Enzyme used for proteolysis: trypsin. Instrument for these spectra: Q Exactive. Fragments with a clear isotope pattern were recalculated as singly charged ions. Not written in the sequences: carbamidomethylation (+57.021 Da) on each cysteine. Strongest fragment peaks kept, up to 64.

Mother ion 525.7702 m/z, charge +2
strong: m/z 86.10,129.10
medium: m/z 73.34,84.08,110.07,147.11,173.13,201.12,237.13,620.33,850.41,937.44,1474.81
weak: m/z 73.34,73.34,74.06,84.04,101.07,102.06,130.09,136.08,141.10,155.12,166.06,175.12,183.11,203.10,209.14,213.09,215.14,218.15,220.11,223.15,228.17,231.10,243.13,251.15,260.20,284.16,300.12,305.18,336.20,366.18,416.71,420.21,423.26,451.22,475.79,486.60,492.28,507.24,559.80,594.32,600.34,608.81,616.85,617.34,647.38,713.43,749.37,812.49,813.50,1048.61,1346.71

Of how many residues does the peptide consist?
10 amino acid residues.

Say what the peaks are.
immonium T 74.06
immonium E-H2O 84.04
immonium K-NH3 84.08
immonium L/I 86.10
immonium E 102.06
y1-H2O 129.10
y1-NH3 130.09
y1 147.11
a2 173.13
b2-H2O 183.11
b2 201.12
int(TE-CO) 203.10
int(TE-H2O) 213.09
int(EL-CO) 215.14
y2 218.15
int(TE) 231.10
int(EL) 243.13
b3-H2O 284.16
y3 305.18
y8-H2O++ 416.71
y4 420.21
y5 507.24
y6 620.33
y7 749.37
y8 850.41
y9 937.44

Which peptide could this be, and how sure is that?
ISTELSDSAK - 99%

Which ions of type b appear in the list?
b2.

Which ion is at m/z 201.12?
The peak at m/z 201.12 is the ion b2, which here means the first 2 residues (IS), charge 1+.

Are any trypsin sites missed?
Zero missed sites.

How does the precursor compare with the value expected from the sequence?
Theoretical m/z 525.7693; mass error +1.7 ppm.